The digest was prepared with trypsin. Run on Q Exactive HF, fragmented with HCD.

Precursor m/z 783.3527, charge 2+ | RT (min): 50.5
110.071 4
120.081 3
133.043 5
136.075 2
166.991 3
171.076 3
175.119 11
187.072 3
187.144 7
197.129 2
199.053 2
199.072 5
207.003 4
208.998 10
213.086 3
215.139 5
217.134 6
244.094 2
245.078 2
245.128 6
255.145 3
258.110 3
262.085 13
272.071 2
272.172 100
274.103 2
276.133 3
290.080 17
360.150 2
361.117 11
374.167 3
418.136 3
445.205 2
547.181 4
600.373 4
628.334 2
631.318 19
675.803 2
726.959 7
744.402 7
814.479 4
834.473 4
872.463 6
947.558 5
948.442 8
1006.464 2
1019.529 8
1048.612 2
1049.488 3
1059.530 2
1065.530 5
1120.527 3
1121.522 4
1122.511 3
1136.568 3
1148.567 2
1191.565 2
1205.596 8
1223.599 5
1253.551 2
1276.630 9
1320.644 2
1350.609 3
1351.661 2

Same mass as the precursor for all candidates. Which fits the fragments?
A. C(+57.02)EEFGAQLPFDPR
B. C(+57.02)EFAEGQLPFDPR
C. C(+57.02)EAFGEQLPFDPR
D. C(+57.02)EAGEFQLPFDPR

C(+57.02)EAGEFQLPFDPR, option D. Matched b and y ions stand at 7 for A, 7 for B, 9 for C and 13 for D.

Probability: 99%
Peak labels: 272.172: y2; 631.318: y5; 290.080: b2; 262.085: a2; 175.119: y1; 361.117: b3; 1276.630: y11; 1019.529: y8; 1205.596: y10; 744.402: y6; 245.128: internal PF; 217.134: internal PF-CO; 872.463: y7; 133.043: a1; 547.181: b5; 276.133: internal FQ; 418.136: b4; 258.110: internal EAG; 187.072: internal GE; 255.145: y2-NH3; 120.081: immonium F; 213.086: internal DP; 272.071: b2-H2O; 1148.567: y9